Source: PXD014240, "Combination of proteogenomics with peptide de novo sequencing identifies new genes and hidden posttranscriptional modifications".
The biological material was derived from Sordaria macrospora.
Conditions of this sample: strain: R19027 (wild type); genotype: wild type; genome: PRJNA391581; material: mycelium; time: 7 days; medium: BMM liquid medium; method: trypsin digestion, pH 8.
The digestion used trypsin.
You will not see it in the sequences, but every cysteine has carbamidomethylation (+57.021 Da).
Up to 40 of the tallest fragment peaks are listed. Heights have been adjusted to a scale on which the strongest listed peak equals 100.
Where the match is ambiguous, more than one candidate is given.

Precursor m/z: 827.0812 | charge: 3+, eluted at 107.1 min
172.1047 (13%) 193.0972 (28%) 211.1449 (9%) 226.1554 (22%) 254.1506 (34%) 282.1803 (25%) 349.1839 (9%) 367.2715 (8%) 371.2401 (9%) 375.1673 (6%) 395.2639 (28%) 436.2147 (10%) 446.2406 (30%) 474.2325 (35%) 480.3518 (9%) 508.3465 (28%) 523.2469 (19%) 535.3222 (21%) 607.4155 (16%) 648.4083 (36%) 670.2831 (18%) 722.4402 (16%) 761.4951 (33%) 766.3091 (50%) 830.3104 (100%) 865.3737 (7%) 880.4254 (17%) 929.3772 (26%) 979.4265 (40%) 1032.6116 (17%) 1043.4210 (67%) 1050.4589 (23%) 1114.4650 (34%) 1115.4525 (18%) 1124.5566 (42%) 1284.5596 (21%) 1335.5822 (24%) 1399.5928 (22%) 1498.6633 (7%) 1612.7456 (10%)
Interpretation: GYPGVPLALLVDGLANVCM(+15.99)SSSSR
Assignment confidence: 99%
Calculated monoisotopic mass: 2478.2247 Da
Precursor mass error: -1.2 ppm
Matched intensity: 72%
Bonds covered: 13 of 23
Protein match: Rap-GAP domain-containing protein (SMACR_04481, A0A8S8ZYB2)
Location: 266-289
Species: Sordaria macrospora
Order taken from the database: G1-G4, P6-L10, G13-L14, S22-R24
Assigned peaks: 193.0972 is a(2), 211.1449 is int(PL), 254.1506 is int(PGV), 282.1803 is int(PLA), 349.1839 is y(3), 375.1673 is b(4), 395.2639 is int(PLAL), 436.2147 is y(4), 446.2406 is a(5), 474.2325 is b(5), 508.3465 is int(PLALL), 523.2469 is y(5), 535.3222 is int(PGVPLA), 607.4155 is int(PLALLV), 670.2831 is y(6), 766.3091 is y(7)-CH4SO, 830.3104 is y(7), 929.3772 is y(8), 979.4265 is y(9)-CH4SO, 1043.4210 is y(9), 1050.4589 is y(10)-CH4SO, 1114.4650 is y(10), 1284.5596 is y(12), 1399.5928 is y(13), 1498.6633 is y(14)